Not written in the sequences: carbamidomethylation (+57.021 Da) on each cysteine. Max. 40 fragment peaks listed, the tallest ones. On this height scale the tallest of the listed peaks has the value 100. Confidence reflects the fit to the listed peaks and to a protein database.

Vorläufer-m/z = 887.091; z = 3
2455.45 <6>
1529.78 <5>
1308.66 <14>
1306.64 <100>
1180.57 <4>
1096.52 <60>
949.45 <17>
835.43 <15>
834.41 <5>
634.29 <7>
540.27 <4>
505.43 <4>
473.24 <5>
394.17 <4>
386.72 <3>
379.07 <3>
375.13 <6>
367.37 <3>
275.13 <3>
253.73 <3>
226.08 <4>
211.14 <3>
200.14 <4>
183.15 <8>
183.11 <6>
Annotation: 1306.64 y11 | 1096.52 y9 | 949.45 y8 | 183.15 int PI-CO | 634.29 y5 | 473.24 int PIFD | 834.41 y7 | 211.14 int PI
Best match: ITNEM[+15.9949]FIQMTQPIFDSLMNVDR
Assignment confidence: 0.30
Other candidates: ITNEMFIQM[+15.9949]TQPIFDSLMNVDR (prob. 0.25)
Neutral mass: 2658.251 Da

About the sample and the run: Experimental condition: organism: Helicobacter pylori. Enzyme used for proteolysis: trypsin.